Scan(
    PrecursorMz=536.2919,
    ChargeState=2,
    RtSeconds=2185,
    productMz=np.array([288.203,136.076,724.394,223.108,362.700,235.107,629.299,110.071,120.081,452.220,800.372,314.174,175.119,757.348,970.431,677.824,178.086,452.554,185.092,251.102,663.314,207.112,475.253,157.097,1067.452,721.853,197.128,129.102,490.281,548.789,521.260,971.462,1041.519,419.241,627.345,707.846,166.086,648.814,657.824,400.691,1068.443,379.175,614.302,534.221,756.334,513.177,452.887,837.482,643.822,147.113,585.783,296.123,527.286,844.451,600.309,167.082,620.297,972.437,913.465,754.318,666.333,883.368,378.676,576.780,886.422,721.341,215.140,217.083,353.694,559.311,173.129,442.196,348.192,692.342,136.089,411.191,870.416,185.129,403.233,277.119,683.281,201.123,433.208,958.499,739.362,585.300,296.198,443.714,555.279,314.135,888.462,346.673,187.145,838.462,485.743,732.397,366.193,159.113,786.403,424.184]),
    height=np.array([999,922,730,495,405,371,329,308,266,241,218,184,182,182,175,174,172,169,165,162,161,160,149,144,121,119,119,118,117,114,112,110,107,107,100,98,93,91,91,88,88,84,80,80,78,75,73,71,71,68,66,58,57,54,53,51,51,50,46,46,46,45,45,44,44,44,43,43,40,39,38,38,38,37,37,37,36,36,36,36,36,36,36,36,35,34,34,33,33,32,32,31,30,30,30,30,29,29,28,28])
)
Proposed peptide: YALPHAIMR, 0.99
Modifications: none
Calculated mass: 1070.5695 Da
Precursor error: -0.3 ppm
Bond coverage: 6 of 8
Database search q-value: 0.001
Specificity: one end was not made by the enzyme
Residues the ladder does not order: Y1-A2, I7-M8
Labelled peaks:
y1 +R	175.119
y3 +IM	419.241
y4 +A	490.281
y5 +H	627.345
y5++	314.174
y6 +P	724.394
y6++	362.700
y7 +L	837.482
b2 +YA	235.107
b3 +L	348.192
a2	207.112
precursor-H2O++	527.286
Imm-H	110.071
Imm-Y	136.076

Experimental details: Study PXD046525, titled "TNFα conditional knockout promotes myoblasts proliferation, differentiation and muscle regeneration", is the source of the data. Origin (species): Mus musculus. Sample details: material: primary myoblasts; genotype: floxed control (Tnf flox); time: 2 days differentiation; extract: nuclear protein fraction. Digestion: trypsin. The measurements used Orbitrap Exploris 480 as the mass spectrometer and HCD for fragmentation.